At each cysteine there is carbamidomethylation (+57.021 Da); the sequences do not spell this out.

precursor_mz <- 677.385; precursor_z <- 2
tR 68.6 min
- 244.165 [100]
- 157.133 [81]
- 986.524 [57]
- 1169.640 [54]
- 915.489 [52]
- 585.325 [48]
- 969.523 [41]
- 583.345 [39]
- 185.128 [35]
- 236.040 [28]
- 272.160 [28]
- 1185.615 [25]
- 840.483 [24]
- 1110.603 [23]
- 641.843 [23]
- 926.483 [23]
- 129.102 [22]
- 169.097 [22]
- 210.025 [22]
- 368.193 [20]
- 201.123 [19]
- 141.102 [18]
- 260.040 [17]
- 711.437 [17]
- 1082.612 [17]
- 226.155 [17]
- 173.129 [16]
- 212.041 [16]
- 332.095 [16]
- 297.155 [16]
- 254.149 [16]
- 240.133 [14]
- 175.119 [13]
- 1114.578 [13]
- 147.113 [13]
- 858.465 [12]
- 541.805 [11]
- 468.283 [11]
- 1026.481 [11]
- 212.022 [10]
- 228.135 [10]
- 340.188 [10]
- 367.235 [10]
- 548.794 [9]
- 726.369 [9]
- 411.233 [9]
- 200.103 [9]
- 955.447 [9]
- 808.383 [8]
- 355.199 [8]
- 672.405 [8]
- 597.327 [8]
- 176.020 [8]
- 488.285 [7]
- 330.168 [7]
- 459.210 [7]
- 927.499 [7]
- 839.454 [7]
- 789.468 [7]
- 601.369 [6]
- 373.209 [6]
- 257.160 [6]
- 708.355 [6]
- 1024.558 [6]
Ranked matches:
  AISLEEKPLEPK	high, 99%
Mods: none; Molecular formula: C61H104N14O20; Monoisotopic mass: 1352.7551 Da; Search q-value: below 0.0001; Protein match: Glucose-1-phosphate thymidylyltransferase (rmlA, Q9HU22); Protein positions: 156-167; Species: Pseudomonas aeruginosa; Observed mass: 1352.755 Da; Order not fixed by the main ion series: A1-I2, P8-L9
Fragment annotation:
147.113: y(1)
244.165: y(2)
373.209: y(3)
583.345: y(5)
711.437: y(6)
840.483: y(7)
969.523: y(8)
1082.612: y(9)
541.805: y(9)++
1169.640: y(10)
585.325: y(10)++
185.128: b(2)
272.160: b(3)
1110.603: b(10)
129.102: y(1)-H2O
226.155: y(2)-H2O
355.199: y(3)-H2O
468.283: y(4)-H2O
254.149: b(3)-H2O
367.235: b(4)-H2O
157.133: a(2)
173.129: internal IS-CO
201.123: internal IS
330.168: internal SLE
340.188: internal PLE
459.210: internal SLEE

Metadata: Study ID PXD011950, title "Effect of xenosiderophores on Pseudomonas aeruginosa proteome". Sample species: Pseudomonas aeruginosa PAO1. Enzyme: trypsin. MS instrument: Q Exactive.